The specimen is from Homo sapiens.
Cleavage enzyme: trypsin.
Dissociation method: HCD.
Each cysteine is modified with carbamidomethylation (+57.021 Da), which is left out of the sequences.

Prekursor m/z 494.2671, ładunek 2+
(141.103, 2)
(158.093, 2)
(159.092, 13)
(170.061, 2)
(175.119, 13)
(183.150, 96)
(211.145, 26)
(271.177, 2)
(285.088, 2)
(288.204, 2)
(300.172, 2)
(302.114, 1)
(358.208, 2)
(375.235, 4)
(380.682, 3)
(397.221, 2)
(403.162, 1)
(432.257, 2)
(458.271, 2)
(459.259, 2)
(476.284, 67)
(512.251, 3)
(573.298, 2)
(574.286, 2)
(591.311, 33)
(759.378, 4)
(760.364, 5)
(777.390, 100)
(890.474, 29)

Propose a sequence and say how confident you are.
PLWDTSLR
Estimated confidence: near certain

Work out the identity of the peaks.
ion	m/z
y6+	777.39
a2+	183.15
y4+	476.28
y5+	591.31
y7+	890.47
b2+	211.15
y1+	175.12
imm(W)	159.09
y6-NH3+	760.36
y3+	375.24
y6-H2O+	759.38
y6-NH3++	380.68
b4+	512.25
y5-H2O+	573.30
y2-NH3+	271.18
b3+	397.22
int(LW)	300.17
y4-H2O+	458.27
y5-NH3+	574.29
y4-NH3+	459.26
y3-NH3+	358.21
y1-NH3+	158.09
y2+	288.20
int(WDT)	403.16
int(WD)	302.11